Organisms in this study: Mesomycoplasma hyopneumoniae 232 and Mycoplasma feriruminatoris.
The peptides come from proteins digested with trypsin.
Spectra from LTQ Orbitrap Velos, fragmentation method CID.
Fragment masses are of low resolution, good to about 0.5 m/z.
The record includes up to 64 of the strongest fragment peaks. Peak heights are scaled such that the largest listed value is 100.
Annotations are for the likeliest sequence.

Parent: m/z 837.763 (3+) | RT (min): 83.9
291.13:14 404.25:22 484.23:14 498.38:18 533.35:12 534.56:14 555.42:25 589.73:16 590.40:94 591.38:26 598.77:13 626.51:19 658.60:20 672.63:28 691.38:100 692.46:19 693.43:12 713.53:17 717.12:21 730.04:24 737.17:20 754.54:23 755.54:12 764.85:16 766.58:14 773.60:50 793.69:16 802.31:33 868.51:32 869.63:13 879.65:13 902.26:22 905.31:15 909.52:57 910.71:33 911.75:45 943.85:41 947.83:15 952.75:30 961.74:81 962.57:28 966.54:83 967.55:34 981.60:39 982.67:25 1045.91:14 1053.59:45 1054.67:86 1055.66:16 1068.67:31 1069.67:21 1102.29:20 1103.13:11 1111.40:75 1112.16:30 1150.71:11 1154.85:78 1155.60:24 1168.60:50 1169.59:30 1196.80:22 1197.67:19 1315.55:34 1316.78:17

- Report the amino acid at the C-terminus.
  Lysine (K).

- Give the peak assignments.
  291.13 y3+ +SGK
404.25 y4+ +I
533.35 y5+ +E
590.40 y6+ +G
691.38 y7+ +T
909.52 y9+ +AF
966.54 y10+ +G
1053.59 y11+ +S
1168.60 y12+ +D
1315.55 y13+ +F
658.60 y13++
879.65 y17++
943.85 y18++ +Q
555.42 b5+
626.51 b6+ +A
754.54 b7+ +Q
868.51 b8+ +N
981.60 b9+ +L
1068.67 b10+ +S
1196.80 b11+ +Q
672.63 b12++ +F
730.04 b13++ +D
773.60 b14++ +S
802.31 b15++ +G
961.74 b18++ +AFT
1054.67 b20++ +GE
1111.40 b21++ +I
1154.85 b22++ +S
713.53 y14-H2O++
952.75 b18-H2O++
1102.29 b21-H2O++
484.23 b4+ or y10++
591.38 y6+ iso1
692.46 y7+ iso1
755.54 b7+ iso1
869.63 b8+ iso1
910.71 y9+ iso1
967.55 y10+ iso1
982.67 b9+ iso1
1069.67 b10+ iso1
1169.59 y12+ iso1
1197.67 b11+ iso1

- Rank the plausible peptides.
  KLEIAAQNLSQFDSGAFTGEISGK - 99%

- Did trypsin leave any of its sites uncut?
  1 left uncut: after K1.

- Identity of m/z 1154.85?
  Ion: b22++. m/z: 1154.85. Corresponds to the first 22 residues (KLEIAAQNLSQFDSGAFTGEIS), charge 2+.

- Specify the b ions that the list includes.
  b5, b6, b7, b8, b9, b10, b11, b12, b13, b14, b15, b18, b20, b21 and b22.

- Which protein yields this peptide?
  Triosephosphate isomerase (tpiA, P0C0J6, Mesomycoplasma hyopneumoniae), residues 61 to 84.